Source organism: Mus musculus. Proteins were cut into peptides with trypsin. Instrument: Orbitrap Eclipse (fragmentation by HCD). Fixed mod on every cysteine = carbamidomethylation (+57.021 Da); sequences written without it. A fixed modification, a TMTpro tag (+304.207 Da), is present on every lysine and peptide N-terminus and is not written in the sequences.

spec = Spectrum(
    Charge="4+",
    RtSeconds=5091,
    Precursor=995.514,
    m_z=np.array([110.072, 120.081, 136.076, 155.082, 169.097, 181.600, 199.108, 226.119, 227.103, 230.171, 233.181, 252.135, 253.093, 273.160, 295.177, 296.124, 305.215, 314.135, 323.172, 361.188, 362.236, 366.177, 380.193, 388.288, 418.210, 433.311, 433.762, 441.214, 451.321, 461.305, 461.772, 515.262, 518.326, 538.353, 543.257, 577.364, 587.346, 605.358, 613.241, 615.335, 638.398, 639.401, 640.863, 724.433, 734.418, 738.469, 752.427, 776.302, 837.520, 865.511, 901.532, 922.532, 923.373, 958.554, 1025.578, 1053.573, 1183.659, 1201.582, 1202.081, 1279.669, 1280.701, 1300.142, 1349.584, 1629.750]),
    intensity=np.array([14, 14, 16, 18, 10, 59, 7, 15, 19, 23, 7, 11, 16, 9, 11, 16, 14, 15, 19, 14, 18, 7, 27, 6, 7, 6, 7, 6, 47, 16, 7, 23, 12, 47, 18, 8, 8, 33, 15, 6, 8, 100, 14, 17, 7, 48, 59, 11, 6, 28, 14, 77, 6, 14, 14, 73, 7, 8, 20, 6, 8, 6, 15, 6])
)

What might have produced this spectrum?
GVGSFIGMPESLFYCSLHDPVTPGPAGYVTSK
Certainty: almost certain

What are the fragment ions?
110.072 -> imm H, 120.081 -> imm F, 136.076 -> imm Y, 155.082 -> int. PG, 169.097 -> int. PA, 199.108 -> int. TP, 226.119 -> int. GPA, 227.103 -> int. PE, 252.135 -> int. PGP, 253.093 -> int. HD, 296.124 -> int. PES-H2O, 305.215 -> tag ion, 314.135 -> int. PES, 323.172 -> int. PGPA, 362.236 -> b1, 366.177 -> int. LHD, 380.193 -> int. PGPAG, 433.311 -> a2, 451.321 -> y1, 461.305 -> b2, 518.326 -> b3, 538.353 -> y2, 543.257 -> int. PGPAGY, 577.364 -> a4, 587.346 -> b4-H2O, 605.358 -> b4, 639.401 -> y3, 640.863 -> y10²⁺, 724.433 -> a5, 734.418 -> b5-H2O, 738.469 -> y4, 752.427 -> b5, 837.520 -> a6, 865.511 -> b6, 901.532 -> y5, 922.532 -> b7, 958.554 -> y6, 1025.578 -> a8, 1053.573 -> b8, 1183.659 -> y9, 1201.582 -> b19²⁺, 1202.081 -> b19²⁺ isotope, 1279.669 -> b10

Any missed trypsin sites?
Count: 0.

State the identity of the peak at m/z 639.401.
What appears at m/z 639.401 is y3, namely the last 3 residues (TSK), charge 1+.